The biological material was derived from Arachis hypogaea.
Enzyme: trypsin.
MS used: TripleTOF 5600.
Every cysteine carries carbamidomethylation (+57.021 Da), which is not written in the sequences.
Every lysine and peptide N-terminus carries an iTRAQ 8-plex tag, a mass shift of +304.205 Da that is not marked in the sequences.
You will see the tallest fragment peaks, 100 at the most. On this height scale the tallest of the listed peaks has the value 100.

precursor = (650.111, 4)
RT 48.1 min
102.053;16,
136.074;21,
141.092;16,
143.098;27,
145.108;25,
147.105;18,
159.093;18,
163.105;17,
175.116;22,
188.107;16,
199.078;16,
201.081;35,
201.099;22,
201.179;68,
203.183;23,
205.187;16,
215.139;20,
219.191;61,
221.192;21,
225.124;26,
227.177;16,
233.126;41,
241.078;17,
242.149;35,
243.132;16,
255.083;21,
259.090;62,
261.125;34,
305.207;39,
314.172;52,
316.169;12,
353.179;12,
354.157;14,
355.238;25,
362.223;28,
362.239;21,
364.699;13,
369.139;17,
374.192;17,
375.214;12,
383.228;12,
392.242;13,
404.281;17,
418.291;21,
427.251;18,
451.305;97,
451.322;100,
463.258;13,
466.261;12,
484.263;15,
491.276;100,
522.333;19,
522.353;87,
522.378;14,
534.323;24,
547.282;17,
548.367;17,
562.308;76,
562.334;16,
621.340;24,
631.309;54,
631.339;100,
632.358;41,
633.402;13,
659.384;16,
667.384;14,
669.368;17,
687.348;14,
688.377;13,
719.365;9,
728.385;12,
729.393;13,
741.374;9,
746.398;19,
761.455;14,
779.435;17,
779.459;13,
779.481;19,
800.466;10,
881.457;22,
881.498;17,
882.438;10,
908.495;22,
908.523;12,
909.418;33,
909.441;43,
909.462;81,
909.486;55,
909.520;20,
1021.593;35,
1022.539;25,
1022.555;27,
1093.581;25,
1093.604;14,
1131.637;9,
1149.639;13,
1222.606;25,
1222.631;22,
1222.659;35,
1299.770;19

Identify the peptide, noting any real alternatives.
* GEASPYLAELLQLEEQAK - 0.99

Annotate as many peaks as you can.
* 102.053 = immonium E
* 136.074 = immonium Y
* 314.172 = internal LAE
* 362.239 = b1
* 427.251 = internal LAEL
* 451.322 = y1
* 491.276 = b2
* 522.353 = y2
* 534.323 = a3
* 562.308 = b3
* 631.339 = b4-H2O
* 728.385 = b5-H2O
* 746.398 = b5
* 761.455 = y4-H2O
* 779.435 = y11-H2O^2
* 779.459 = y4
* 908.495 = y5
* 909.462 = b6
* 1021.593 = y6
* 1022.539 = b7
* 1093.581 = b8
* 1131.637 = y7-H2O
* 1149.639 = y7
* 1222.631 = b9

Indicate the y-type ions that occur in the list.
y1, y2, y4, y5, y6 and y7.

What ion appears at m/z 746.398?
Peak m/z 746.398 -> b5: the first 5 residues (GEASP), charge 1+.

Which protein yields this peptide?
Ribonuclease (Ahy_A08g041069, A0A445C1J4), residues 124 to 141; it is shared, with other genes numbering 1.

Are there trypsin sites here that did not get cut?
Zero missed sites.